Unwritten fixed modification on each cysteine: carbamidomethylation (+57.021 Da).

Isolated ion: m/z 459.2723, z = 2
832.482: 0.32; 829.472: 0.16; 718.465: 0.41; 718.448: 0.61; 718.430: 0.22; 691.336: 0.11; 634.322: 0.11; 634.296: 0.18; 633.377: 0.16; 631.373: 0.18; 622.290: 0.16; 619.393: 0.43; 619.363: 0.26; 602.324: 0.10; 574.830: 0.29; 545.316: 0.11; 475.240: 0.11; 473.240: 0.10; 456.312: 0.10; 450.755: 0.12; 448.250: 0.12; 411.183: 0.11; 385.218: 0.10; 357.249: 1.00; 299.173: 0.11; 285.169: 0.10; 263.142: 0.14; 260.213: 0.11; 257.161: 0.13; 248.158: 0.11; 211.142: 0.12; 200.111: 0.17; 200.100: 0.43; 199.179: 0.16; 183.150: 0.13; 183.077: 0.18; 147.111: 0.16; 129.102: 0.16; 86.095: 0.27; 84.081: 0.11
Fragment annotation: 84.08 = imm(K-NH3); 86.10 = imm(L/I); 129.10 = y1-H2O; 147.11 = y1; 183.08 = b2-NH3; 183.15 = int(PL-CO); 200.10 = b2; 211.14 = int(PL); 299.17 = b3; 357.25 = y3; 450.76 = precursor-NH3²⁺; 456.31 = y4; 619.39 = y5; 718.45 = y6; 829.47 = y7-NH3
ID: AQVYVPLK
Reliability: 99%
Formula: C44H72N10O11
Error: -8.9 ppm
Cleavages seen: 5 of 7
Source protein: Kinetochore protein NDC80 homolog (NDC80, O14777)
Residues: 455-462
Residues whose order the peaks leave open: A1-Q2, P6-L7

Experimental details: This sample is of Homo sapiens origin. Conditions of this sample: material: induced pluripotent stem cells; strain: 32R1-P32. Proteins were proteolysed with trypsin. Acquisition instrument: TripleTOF 5600.